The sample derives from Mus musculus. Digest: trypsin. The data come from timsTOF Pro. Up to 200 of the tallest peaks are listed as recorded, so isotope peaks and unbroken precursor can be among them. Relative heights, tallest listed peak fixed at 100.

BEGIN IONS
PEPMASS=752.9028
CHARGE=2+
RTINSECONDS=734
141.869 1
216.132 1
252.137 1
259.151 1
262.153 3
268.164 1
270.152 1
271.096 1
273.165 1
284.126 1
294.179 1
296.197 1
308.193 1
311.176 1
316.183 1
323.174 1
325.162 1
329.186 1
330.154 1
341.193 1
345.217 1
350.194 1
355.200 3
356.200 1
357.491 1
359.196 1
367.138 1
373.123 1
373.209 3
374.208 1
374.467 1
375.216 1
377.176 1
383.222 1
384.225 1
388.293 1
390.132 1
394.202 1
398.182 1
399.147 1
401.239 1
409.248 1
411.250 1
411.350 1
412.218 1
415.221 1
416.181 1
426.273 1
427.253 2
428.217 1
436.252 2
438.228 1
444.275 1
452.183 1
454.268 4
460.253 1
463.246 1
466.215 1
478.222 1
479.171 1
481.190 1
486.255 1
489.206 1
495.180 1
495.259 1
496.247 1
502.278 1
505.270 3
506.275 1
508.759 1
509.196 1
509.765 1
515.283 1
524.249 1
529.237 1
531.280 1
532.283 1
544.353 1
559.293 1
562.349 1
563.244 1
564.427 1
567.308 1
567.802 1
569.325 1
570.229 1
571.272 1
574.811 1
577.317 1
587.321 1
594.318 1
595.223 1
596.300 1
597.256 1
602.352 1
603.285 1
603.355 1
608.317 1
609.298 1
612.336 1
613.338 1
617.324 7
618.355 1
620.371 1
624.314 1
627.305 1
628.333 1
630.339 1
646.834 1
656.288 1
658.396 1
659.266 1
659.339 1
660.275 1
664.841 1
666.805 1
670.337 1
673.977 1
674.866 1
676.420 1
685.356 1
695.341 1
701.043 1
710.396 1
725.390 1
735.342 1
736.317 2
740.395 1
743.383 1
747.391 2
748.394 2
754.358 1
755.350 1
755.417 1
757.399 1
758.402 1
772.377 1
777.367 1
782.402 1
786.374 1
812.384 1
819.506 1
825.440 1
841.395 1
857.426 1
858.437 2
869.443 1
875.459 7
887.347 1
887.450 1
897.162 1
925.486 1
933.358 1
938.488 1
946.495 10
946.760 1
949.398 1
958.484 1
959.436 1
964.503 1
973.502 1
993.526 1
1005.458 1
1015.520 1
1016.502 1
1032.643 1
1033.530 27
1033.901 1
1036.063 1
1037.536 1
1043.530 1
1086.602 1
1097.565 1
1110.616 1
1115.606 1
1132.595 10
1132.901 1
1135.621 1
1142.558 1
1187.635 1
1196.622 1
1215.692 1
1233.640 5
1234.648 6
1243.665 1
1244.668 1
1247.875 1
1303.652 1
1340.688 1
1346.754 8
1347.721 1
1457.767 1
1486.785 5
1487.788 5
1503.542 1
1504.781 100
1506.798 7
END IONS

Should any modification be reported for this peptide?
None.

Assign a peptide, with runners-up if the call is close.
GTITVSAQELKDSR
ID confidence: 99%

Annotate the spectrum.
262.153 y2; 355.200 b4-H2O; 356.200 b4-H2O+i; 373.209 b4; 377.176 y3; 401.239 int. ITVS; 438.228 y7^2; 454.268 b5-H2O; 486.255 int. ELKD; 505.270 y4; 506.275 y4+i; 508.759 y9-NH3^2; 602.352 a7; 603.355 a7+i; 608.317 y11-H2O^2; 612.336 b7-H2O; 613.338 b7-H2O+i; 617.324 y11^2; 618.355 y5; 630.339 b7; 740.395 b8-H2O; 747.391 y6; 748.394 y6+i; 858.437 y7-NH3; 869.443 b9-H2O; 875.459 y7; 887.450 b9; 946.495 y8; 1015.520 y9-H2O; 1016.502 y9-NH3; 1033.530 y9; 1110.616 b11-H2O; 1132.595 y10; 1233.640 y11; 1234.648 y11+i; 1243.665 b12; 1244.668 b12+i